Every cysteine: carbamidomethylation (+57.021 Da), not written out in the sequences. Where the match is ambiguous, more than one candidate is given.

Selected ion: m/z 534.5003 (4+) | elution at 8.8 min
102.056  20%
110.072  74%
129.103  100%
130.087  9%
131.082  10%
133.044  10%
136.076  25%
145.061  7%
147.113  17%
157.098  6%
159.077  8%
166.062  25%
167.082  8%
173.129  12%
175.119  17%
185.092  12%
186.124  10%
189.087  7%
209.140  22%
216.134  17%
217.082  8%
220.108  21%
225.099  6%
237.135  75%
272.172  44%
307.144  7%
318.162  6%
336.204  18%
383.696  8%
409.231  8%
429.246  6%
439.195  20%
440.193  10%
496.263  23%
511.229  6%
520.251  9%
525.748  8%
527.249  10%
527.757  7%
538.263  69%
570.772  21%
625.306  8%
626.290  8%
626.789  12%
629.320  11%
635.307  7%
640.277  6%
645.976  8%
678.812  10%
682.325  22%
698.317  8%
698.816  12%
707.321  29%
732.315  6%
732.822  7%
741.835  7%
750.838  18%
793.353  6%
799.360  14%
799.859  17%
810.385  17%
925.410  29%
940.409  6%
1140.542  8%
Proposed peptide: VHVSDPSGSESKDQGESHPR - 0.99
Modified residues: none
Formula: C86H135N29O35
Calculated monoisotopic mass: 2133.9675 Da
Error: +2.1 ppm
Intensity explained: 67%
Bonds covered: 15 of 19
Source protein: Inactive rhomboid protein 1-like isoform X1 (LOC116291191, A0A6P8HNC9)
Protein positions: 39-58
Order taken from the database: V1-H2, S4-D5, S9-E10, S11-K12
Assigned peaks: 175.119 y1; 272.172 y2; 409.231 y3; 496.263 y4; 625.306 y5; 682.325 y6; 810.385 y7; 925.410 y8; 1140.542 y10; 570.772 y10(2+); 678.812 y12(2+); 707.321 y13(2+); 750.838 y14(2+); 799.360 y15(2+); 237.135 b2; 336.204 b3; 538.263 b5; 318.162 b6(2+); 793.353 y7-NH3; 626.290 y11-H2O(2+); 626.789 y11-NH3(2+); 698.317 y13-H2O(2+); 698.816 y13-NH3(2+); 741.835 y14-H2O(2+); 520.251 b5-H2O; 209.140 a2; 145.061 SG internal; 157.098 PS-CO internal; 167.082 PS-H2O internal; 185.092 PS internal; 189.087 SE-CO internal; 216.134 SK internal; 217.082 SE internal; 225.099 SH internal; 439.195 HVSD internal; 102.056 Imm-E; 110.072 Imm-H; 799.859 y15(2+) 13C

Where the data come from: Source organism: Actinia fragacea. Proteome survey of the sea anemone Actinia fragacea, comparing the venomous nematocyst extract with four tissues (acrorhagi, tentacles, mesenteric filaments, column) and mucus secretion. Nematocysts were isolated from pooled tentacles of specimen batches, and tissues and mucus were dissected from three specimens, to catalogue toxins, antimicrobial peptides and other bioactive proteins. Experimental condition: extract: SDT buffer protein extract, trypsin digest. Enzymatic digestion was performed using trypsin. Fragment spectra were generated by HCD and measured on Q Exactive HF.